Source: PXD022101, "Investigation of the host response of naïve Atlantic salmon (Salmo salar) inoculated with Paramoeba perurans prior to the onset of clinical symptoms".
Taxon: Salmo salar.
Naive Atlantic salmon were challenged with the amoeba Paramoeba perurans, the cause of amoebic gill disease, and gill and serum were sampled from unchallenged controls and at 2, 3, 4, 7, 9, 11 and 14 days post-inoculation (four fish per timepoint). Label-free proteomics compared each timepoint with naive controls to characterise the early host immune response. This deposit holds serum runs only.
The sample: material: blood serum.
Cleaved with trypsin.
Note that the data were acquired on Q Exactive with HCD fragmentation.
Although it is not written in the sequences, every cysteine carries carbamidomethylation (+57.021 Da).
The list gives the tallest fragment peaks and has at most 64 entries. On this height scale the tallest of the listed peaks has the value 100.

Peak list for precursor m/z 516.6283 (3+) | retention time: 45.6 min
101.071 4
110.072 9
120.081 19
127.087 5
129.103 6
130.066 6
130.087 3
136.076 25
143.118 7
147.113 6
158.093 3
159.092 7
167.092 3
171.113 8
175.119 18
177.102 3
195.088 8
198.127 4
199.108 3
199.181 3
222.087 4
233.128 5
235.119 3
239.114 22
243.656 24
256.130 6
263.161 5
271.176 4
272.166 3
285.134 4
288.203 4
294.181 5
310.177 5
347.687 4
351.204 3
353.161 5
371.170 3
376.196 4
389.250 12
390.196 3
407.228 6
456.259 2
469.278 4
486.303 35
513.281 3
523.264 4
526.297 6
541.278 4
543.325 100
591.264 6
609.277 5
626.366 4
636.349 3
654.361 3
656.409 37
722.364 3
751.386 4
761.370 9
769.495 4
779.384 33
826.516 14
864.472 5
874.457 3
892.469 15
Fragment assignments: [(110.072, "immonium H"), (143.118, "int LG-CO"), (158.093, "y1-NH3"), (159.092, "immonium W"), (171.113, "int LG"), (175.119, "y1"), (199.108, "int PT"), (235.119, "int HP"), (239.114, "b2"), (243.656, "y4 2+"), (256.130, "int GPT"), (263.161, "y5-H2O 2+"), (271.176, "y2-NH3"), (272.166, "y5 2+"), (288.203, "y2"), (353.161, "int PSW-H2O"), (371.170, "int PSW"), (389.250, "y3"), (390.196, "b7 2+"), (469.278, "y4-NH3"), (486.303, "y4"), (526.297, "y5-NH3"), (541.278, "int PSWLG"), (543.325, "y5"), (591.264, "b5-H2O"), (609.277, "b5"), (654.361, "int PSWLGL"), (656.409, "y6"), (722.364, "b6"), (751.386, "a7"), (761.370, "b7-H2O"), (769.495, "y7"), (779.384, "b7"), (826.516, "y8"), (864.472, "a8"), (874.457, "b8-H2O"), (892.469, "b8")]
Best match: THPSWLGLLGPTIR, 0.99
PTMs: none
Molecular formula: C72H114N20O18
Monoisotopic mass: 1546.8620 Da
Precursor mass error: +0.7 ppm
Intensity explained: 74%
Backbone bonds with an ion: 10 of 13
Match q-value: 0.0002
Precursor neutral mass: 1546.863 Da
Stretches of unproven order: T1-H2, P3-W5